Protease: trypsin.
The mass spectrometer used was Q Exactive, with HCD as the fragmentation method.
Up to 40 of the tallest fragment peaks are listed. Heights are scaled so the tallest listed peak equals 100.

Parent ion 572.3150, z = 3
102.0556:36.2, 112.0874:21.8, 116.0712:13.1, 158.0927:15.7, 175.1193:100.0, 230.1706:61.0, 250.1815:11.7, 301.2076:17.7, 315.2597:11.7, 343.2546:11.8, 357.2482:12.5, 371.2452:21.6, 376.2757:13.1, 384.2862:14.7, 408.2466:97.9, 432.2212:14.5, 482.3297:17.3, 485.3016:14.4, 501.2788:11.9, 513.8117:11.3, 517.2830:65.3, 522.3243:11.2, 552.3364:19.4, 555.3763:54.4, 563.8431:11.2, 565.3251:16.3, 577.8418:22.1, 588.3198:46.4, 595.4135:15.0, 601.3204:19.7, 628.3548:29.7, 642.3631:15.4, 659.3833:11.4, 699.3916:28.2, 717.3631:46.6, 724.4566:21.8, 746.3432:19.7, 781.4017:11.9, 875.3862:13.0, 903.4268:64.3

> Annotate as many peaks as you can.
102.06,imm(E)
112.09,imm(R-NH3)
158.09,y(1)-NH3
175.12,y(1)
230.17,tag ion
250.18,b(2)++
315.26,a(1)
343.25,b(1)
371.25,b(4)++
432.22,y(3)
482.33,b(2)-NH3
485.30,b(6)++
513.81,b(7)++
577.84,b(8)++
595.41,b(3)-NH3
642.36,b(9)++
724.46,b(4)-NH3
746.34,y(6)
875.39,y(7)

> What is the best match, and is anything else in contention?
[TMT6plex]-LRLEVEGQEQER
Conf.: confident

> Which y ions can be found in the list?
y1, y3, y6 and y7.